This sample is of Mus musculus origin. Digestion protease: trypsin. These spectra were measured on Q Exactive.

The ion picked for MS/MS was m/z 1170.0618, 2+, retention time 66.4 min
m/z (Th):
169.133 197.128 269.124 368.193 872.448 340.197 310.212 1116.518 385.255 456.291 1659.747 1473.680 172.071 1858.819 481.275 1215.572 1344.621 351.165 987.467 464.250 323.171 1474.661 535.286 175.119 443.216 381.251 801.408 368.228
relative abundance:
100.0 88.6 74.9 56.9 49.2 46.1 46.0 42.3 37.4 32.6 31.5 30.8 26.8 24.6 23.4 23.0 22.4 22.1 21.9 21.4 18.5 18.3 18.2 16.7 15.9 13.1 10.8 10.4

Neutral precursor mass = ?
M = (m/z − 1.00728) × 2 = 2338.109 Da.

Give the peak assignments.
y1 = 175.119, y3 = 385.255, y4 = 456.291, y7 = 801.408, y8 = 872.448, y9 = 987.467, y10 = 1116.518, y11 = 1215.572, y12 = 1344.621, y13 = 1473.680, y14 = 1659.747, b2 = 172.071, b3 = 269.124, b4 = 368.193, b5 = 481.275, y3-NH3 = 368.228, b4-NH3 = 351.165, b5-NH3 = 464.250, b6-NH3 = 535.286, a4 = 340.197, int. PV-CO = 169.133, int. PV = 197.128, int. PVI = 310.212, int. PVIA = 381.251

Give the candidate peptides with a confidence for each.
1) GNPVIAQWEEVEDASEEAPLR: 99%

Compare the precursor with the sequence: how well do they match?
From the calculated m/z, 1170.0611, an error of +0.6 ppm follows.

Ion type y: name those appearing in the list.
y1, y3, y4, y7, y8, y9, y10, y11, y12, y13 and y14.

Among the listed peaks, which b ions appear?
b2, b3, b4 and b5.

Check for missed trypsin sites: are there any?
No missed sites.